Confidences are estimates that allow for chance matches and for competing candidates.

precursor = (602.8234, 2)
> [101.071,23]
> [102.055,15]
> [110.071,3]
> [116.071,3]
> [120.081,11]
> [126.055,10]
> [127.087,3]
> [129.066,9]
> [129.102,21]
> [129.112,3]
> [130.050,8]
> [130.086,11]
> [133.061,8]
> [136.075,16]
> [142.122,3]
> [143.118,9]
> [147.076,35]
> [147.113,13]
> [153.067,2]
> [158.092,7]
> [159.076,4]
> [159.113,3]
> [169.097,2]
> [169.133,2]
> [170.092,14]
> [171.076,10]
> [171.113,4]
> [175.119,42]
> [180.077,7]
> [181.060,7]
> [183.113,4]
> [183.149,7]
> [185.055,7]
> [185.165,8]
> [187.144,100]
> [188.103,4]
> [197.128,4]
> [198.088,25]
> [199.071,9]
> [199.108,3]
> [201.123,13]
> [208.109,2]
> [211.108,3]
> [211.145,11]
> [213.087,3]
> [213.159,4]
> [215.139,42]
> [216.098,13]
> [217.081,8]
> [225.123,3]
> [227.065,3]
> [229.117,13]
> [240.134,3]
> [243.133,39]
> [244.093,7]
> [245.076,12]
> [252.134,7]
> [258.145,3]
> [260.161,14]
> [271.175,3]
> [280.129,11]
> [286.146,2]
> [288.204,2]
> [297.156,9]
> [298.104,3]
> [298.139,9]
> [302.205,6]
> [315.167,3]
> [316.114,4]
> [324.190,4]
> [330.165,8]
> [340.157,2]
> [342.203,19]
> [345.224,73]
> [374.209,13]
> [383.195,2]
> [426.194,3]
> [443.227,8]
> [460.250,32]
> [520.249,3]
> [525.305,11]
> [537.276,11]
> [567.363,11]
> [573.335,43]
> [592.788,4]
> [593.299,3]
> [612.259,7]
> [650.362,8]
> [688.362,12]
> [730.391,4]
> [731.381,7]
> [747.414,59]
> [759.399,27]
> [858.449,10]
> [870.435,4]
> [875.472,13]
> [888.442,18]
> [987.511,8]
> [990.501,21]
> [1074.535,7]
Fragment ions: [(175.119, "y1+"), (537.276, "y4+"), (650.362, "y5+"), (747.414, "y6+"), (875.472, "y7+"), (990.501, "y8+"), (215.139, "b2+"), (330.165, "b3+"), (158.092, "y1-NH3+"), (520.249, "y4-NH3+"), (730.391, "y6-NH3+"), (858.449, "y7-NH3+"), (197.128, "b2-H2O+"), (187.144, "a2+"), (374.209, "internal-PLY"), (101.071, "imm Q"), (129.112, "imm R"), (136.075, "imm Y")]
Assignment: TLDQPLYAQR, 0.90
Monoisotopic mass: 1203.6248 Da; Error: +6.2 ppm; Matched intensity: 33%; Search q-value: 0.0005; Protein's organism: Phaeodactylum tricornutum; Precursor neutral mass: 1203.632 Da; Order taken from the database: T1-L2, Y7-Q9

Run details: Sampled organism(s): Phaeodactylum tricornutum. The study provides a reference proteome of the model diatom Phaeodactylum tricornutum under nitrogen shortage. Cells were grown for 7 days in triplicate flasks in nitrogen-rich (10N10P) or nitrate-free (00N10P) artificial seawater medium, and proteomes were compared by label-free quantitative proteomics. Sample conditions: strain: Pt1 CCMP2561; material: cells; time: 7 days. Protein digestion was performed with trypsin. The spectra come from Q Exactive HF, and fragmentation was by HCD.